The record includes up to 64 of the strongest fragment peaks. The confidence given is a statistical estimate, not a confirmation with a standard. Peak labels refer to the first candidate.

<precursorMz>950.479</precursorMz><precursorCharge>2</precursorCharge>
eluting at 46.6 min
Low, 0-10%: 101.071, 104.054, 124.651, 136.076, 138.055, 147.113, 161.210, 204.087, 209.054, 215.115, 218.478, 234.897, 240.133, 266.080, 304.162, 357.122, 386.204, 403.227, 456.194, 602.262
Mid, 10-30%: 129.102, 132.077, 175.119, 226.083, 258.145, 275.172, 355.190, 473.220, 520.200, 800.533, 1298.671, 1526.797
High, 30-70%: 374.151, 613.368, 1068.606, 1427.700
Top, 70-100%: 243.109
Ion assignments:
y(1) +K: 147.113
y(2) +Q: 275.172
y(3) +Q: 403.227
y(5) +PL: 613.368
y(9): 1068.606
y(13): 1526.797
b(2) +NQ: 243.109
b(3) +M: 374.151
b(4) +V: 473.220
b(5) +E: 602.262
y(1)-H2O: 129.102
y(2)-NH3: 258.145
y(3)-NH3: 386.204
b(2)-NH3: 226.083
b(3)-NH3: 357.122
b(4)-NH3: 456.194
a(2): 215.115
imm(Q): 101.071
imm(M): 104.054
Suggested sequence: NQMVETEPEKTPLQQK (99%)
Formula: C80H134N22O29S | Monoisotopic mass: 1898.9408 Da | Intensity explained: 69% | From protein: Sarcoplasmic/endoplasmic reticulum calcium ATPase 3 (ATP2A3, Q9YGL9) | Position in protein: 237-252 | Precursor neutral mass: 1898.943 Da | Order taken from the database: N1-Q2, T6-E7, P8-T11, P12-L13

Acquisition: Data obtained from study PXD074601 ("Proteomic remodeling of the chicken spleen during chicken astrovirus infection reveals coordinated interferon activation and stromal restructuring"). The origin of the sample is Gallus gallus. Enzymatic digestion was performed using trypsin. Instrument for these spectra: Q Exactive.